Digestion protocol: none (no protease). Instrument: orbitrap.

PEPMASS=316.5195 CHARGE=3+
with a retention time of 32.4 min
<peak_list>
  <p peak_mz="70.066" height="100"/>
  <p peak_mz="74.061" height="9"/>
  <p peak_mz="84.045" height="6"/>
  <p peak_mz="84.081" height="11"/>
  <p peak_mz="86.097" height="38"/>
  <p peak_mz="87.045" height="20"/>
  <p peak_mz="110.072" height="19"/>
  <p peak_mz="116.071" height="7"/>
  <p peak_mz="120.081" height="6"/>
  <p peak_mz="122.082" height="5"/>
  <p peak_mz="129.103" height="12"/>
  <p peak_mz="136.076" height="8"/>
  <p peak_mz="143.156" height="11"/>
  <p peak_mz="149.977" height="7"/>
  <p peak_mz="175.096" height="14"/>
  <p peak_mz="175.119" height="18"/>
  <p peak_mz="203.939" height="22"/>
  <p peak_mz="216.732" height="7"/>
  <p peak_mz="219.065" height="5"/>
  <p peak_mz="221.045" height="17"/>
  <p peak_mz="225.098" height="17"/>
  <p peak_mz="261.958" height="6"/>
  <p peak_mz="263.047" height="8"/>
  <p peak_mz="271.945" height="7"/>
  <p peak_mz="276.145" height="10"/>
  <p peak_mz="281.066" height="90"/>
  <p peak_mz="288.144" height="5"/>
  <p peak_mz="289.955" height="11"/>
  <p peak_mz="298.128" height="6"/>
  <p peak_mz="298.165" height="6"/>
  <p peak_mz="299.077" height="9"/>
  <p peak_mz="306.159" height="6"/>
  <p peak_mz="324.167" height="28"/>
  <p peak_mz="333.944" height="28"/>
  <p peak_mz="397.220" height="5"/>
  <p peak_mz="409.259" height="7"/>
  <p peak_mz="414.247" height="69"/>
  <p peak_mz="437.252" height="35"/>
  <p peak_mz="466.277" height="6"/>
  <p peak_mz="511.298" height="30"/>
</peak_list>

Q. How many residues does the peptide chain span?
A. A total of 9 residues.

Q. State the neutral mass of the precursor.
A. 946.537 Da, from (m/z − 1.00728) × 3.

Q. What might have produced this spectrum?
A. {"HSVIPPAAR": 0.99}

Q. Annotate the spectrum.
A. 175.12 (y1) | 414.25 (y4) | 511.30 (y5) | 225.10 (b2) | 324.17 (b3) | 437.25 (b4) | 397.22 (y4-NH3) | 306.16 (b3-H2O) | 409.26 (a4) | 70.07 (imm P) | 86.10 (imm L/I) | 110.07 (imm H)

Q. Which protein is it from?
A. Tyrosine-protein kinase BAZ1B (BAZ1B, Q9UIG0), residues 1292 to 1300.

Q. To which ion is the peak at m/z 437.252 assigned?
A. m/z 437.252 is b4: the first 4 residues (HSVI), charge 1+.